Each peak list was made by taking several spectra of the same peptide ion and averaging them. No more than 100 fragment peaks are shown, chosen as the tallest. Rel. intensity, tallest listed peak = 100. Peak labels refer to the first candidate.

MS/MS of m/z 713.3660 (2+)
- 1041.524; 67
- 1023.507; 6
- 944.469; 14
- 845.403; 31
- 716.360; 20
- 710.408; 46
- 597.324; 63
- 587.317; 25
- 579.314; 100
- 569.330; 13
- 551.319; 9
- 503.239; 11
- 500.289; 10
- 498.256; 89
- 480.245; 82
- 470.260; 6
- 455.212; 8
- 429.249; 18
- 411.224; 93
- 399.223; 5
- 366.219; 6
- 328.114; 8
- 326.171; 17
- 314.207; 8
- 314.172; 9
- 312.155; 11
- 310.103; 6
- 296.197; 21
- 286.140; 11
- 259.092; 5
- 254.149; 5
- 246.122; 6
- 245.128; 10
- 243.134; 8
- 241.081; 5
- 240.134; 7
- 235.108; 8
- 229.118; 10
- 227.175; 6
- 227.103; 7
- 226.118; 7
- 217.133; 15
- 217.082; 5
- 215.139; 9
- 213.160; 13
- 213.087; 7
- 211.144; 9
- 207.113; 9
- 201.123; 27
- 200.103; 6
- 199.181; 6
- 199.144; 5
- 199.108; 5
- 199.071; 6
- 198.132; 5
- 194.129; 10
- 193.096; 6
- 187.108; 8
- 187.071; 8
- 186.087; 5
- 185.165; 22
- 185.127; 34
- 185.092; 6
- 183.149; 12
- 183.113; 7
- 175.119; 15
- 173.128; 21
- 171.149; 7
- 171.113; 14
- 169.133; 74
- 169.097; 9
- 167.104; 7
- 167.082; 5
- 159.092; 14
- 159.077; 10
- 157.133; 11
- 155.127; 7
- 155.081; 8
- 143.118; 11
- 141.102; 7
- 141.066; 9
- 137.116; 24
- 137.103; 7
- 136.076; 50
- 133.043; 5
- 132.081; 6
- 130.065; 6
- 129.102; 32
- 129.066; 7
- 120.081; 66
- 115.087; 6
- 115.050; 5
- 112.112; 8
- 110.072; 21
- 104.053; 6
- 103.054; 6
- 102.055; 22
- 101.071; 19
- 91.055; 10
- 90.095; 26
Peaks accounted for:
  1041.52 y9
  120.08 Imm-F
  185.13 y1
  845.40 y7
  587.32 y5
  102.06 Imm-E
  716.36 y6
  429.25 y3
  944.47 y8
  171.11 b2
  286.14 b3
  143.12 a2
  500.29 y4
  1023.51 y9-H2O
Sequence: VADVPVEESAPFR[Label:13C(6)15N(4)]
ID confidence: near certain, 99%
Also possible: -
Molecular formula: C57[13C]6H98N12[15N]4O21
Matched intensity: 20%
Backbone bonds with an ion: 10 of 12
Protein: Tryptophan synthase alpha chain (trpA, P0A877)
Position in protein: 128-140
Taxon: Escherichia coli

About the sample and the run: Sample: Escherichia coli. Fragmentation by HCD.